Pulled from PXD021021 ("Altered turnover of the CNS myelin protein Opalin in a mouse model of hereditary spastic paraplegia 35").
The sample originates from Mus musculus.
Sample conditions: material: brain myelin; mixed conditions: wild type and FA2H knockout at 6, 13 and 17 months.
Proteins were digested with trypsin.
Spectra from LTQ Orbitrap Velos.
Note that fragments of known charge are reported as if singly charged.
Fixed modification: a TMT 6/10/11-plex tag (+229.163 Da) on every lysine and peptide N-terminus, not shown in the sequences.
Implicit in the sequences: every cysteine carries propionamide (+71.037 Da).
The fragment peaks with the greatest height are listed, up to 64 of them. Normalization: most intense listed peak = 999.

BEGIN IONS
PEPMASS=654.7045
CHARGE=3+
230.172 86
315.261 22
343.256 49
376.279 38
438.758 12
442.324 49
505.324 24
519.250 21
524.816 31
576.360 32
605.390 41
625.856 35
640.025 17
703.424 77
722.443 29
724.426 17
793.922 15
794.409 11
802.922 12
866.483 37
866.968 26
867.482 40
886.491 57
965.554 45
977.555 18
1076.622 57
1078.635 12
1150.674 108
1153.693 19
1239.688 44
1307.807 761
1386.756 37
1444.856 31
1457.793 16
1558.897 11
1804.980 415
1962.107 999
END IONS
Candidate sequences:
* CDKTVYFAEK	90%
Mods: only the fixed ones | Theoretical neutral mass: 1961.0901 Da | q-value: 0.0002 | Observed mass: 1961.092 Da | Residues whose order the peaks leave open: none
Matched peaks: 230.17 -> cleaved tag, 376.28 -> y1, 438.76 -> b3++, 505.32 -> y2, 519.25 -> b2, 576.36 -> y3, 722.44 -> y8++, 793.92 -> b9++, 886.49 -> y5, 977.56 -> b4, 1076.62 -> b5, 1239.69 -> b6, 1386.76 -> b7, 1457.79 -> b8, 1558.90 -> y9, 1962.11 -> precursor